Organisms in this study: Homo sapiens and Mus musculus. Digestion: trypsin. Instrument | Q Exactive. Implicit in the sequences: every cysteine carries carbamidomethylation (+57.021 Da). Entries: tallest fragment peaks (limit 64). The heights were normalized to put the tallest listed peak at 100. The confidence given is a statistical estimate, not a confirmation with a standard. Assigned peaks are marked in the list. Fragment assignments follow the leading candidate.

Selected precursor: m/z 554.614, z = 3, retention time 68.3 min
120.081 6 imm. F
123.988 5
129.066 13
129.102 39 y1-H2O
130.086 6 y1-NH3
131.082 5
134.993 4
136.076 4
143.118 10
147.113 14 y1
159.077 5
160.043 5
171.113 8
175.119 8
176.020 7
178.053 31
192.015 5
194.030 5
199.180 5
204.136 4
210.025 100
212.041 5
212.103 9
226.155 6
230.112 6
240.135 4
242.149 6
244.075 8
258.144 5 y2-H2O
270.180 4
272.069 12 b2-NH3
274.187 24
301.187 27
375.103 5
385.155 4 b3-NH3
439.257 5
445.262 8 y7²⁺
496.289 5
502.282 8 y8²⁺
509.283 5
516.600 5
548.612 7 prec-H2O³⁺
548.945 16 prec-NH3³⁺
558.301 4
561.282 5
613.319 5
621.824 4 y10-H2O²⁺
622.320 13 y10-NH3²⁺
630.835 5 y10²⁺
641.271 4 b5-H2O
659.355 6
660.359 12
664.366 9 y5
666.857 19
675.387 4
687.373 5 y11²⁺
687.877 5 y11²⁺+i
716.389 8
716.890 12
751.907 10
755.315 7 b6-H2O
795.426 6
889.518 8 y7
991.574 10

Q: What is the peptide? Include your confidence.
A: {"QCLQENPKFLQEK": "very high"}